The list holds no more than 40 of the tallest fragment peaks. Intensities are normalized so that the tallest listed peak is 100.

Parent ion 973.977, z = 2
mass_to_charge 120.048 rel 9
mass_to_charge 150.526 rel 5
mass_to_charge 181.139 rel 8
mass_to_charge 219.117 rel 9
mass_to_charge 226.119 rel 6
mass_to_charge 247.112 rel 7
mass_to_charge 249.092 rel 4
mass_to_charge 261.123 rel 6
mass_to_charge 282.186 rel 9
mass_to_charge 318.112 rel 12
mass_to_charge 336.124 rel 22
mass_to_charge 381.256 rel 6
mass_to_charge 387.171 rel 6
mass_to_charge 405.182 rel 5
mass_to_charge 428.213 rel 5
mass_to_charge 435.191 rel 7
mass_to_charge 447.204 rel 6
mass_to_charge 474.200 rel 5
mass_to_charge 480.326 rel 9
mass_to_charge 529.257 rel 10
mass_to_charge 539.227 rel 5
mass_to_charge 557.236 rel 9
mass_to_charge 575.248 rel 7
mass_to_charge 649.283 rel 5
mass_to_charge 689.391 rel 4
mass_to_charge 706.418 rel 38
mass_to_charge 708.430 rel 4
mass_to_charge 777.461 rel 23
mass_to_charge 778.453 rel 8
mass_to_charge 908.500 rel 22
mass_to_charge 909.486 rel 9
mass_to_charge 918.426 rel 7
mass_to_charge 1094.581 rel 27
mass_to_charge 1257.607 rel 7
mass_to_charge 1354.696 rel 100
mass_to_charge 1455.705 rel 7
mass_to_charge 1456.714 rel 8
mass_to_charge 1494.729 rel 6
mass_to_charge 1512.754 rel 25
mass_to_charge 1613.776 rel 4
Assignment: STM(+15.99)VGTPYWMAPEVVTR(+6.02) (prob. 99%)
Mods: oxidation on M3 and a heavy SILAC label on R17
Bonds covered: 11 of 16
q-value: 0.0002
Neutral mass: 1945.939 Da
Order not fixed by the main ion series: S1-M3, G5-T6, P7-Y8, P12-E13
Peak labels:
mass_to_charge 120.048 rel 9 label ?
mass_to_charge 150.526 rel 5 label ?
mass_to_charge 181.139 rel 8 label y1
mass_to_charge 219.117 rel 9 label internal M(+15.99)V-CO
mass_to_charge 226.119 rel 6 label ?
mass_to_charge 247.112 rel 7 label internal M(+15.99)V
mass_to_charge 249.092 rel 4 label internal TM(+15.99)
mass_to_charge 261.123 rel 6 label internal PY
mass_to_charge 282.186 rel 9 label y2
mass_to_charge 318.112 rel 12 label b3-H2O
mass_to_charge 336.124 rel 22 label b3
mass_to_charge 381.256 rel 6 label y3
mass_to_charge 387.171 rel 6 label ?
mass_to_charge 405.182 rel 5 label internal TM(+15.99)VG
mass_to_charge 428.213 rel 5 label b5-CH4SO
mass_to_charge 435.191 rel 7 label b4
mass_to_charge 447.204 rel 6 label internal PYW
mass_to_charge 474.200 rel 5 label b5-H2O
mass_to_charge 480.326 rel 9 label y4
mass_to_charge 529.257 rel 10 label ?
mass_to_charge 539.227 rel 5 label ?
mass_to_charge 557.236 rel 9 label ?
mass_to_charge 575.248 rel 7 label b6-H2O
mass_to_charge 649.283 rel 5 label internal PYWMA
mass_to_charge 689.391 rel 4 label y6-NH3
mass_to_charge 706.418 rel 38 label y6
mass_to_charge 708.430 rel 4 label ?
mass_to_charge 777.461 rel 23 label y7
mass_to_charge 778.453 rel 8 label ?
mass_to_charge 908.500 rel 22 label y8
mass_to_charge 909.486 rel 9 label ?
mass_to_charge 918.426 rel 7 label ?
mass_to_charge 1094.581 rel 27 label y9
mass_to_charge 1257.607 rel 7 label ?
mass_to_charge 1354.696 rel 100 label y11
mass_to_charge 1455.705 rel 7 label ?
mass_to_charge 1456.714 rel 8 label ?
mass_to_charge 1494.729 rel 6 label ?
mass_to_charge 1512.754 rel 25 label y13
mass_to_charge 1613.776 rel 4 label ?

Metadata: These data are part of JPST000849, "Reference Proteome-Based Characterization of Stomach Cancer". Organism: Homo sapiens. Recorded for this sample: strain: SNU-1; material: cells; health: stomach cancer; fraction: fraction 7. The proteins underwent trypsin digestion. MS instrument: Q Exactive | fragmentation: HCD.